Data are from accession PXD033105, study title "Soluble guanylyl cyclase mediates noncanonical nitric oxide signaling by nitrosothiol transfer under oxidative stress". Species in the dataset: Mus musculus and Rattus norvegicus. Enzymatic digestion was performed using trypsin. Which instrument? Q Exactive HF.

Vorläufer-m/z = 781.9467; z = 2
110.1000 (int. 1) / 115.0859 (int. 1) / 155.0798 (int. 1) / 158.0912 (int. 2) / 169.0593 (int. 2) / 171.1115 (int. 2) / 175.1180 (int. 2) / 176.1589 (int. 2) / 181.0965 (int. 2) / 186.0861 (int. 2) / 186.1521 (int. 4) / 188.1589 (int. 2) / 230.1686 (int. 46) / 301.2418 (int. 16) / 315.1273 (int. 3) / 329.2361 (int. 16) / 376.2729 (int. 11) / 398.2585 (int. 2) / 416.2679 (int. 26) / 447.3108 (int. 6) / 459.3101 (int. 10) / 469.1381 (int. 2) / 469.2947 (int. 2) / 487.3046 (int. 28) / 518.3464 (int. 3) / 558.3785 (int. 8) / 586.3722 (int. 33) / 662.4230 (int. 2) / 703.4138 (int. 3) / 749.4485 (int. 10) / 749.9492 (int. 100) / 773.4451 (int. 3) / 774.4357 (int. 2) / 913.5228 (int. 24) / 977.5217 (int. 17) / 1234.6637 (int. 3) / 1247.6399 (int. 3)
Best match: [+229.1629]-VSAVPTNM[+15.9949]AAK[+229.1629] - 0.99
Formula: C62[13C]8H121N15[15N]2O20S | Calculated monoisotopic mass: 1561.8904 Da | Precursor mass error: -7.4 ppm | Share of listed intensity explained: 88% | Protein match: Zinc finger RNA-binding protein (Zfr, Q562A2) | Position in protein: 483-493 | Taxon: Rattus norvegicus | Neutral mass: 1561.879 Da | Order not fixed by the main ion series: P5-M8
Peak annotations: AV internal at 171.1115, cleaved tag at 230.1686, a1+ at 301.2418, b1+ at 329.2361, y1+ at 376.2729, b2-H2O+ at 398.2585, b2+ at 416.2679, y2+ at 447.3108, a3+ at 459.3101, b3-H2O+ at 469.2947, b3+ at 487.3046, y3+ at 518.3464, a4+ at 558.3785, b4+ at 586.3722, p-CH4SO++ at 749.9492, y7-CH4SO+ at 913.5228, y7+ at 977.5217, y10+ at 1234.6637